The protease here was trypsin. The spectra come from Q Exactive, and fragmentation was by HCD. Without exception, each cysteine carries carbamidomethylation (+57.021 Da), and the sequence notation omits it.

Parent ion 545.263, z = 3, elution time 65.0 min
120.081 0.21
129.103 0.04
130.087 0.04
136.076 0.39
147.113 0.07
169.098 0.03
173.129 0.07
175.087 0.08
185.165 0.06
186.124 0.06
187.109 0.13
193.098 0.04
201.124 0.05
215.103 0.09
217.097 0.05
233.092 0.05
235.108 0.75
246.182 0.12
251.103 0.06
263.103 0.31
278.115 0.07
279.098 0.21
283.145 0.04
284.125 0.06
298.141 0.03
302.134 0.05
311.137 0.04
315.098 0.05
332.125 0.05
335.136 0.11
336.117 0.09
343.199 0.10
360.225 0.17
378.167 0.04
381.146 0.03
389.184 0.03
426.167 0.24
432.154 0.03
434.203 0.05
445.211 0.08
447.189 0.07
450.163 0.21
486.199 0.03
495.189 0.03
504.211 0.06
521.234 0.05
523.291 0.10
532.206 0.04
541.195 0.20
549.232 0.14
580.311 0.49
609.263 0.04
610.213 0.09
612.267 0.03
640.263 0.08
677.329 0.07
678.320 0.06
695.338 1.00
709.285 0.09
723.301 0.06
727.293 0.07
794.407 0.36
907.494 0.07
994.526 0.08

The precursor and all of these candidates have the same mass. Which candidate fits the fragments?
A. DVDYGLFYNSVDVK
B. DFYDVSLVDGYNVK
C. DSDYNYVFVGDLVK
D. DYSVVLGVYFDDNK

B fits best. Count of matched b and y ions: 3 for A, 14 for B, 2 for C and 2 for D.

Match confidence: 0.99
Peak labels: 147.11 y1; 246.18 y2; 360.23 y3; 523.29 y4; 580.31 y5; 695.34 y6; 794.41 y7; 907.49 y8; 994.53 y9; 263.10 b2; 426.17 b3; 541.20 b4; 640.26 b5; 727.29 b6; 129.10 y1-H2O; 130.09 y1-NH3; 343.20 y3-NH3; 677.33 y6-H2O; 709.29 b6-H2O; 235.11 a2; 612.27 a5; 169.10 internal VS-H2O; 173.13 internal SL-CO; 187.11 internal VS; 201.12 internal SL; 215.10 internal DV; 251.10 internal YD-CO; 278.12 internal YN; 279.10 internal YD; 283.15 internal FY-CO; 284.13 internal DVS-H2O; 302.13 internal DVS; 311.14 internal FY; 335.14 internal GYN; 336.12 internal DGY; 378.17 internal YDV; 434.20 internal GYNV; 450.16 internal DGYN; 120.08 imm(F); 136.08 imm(Y)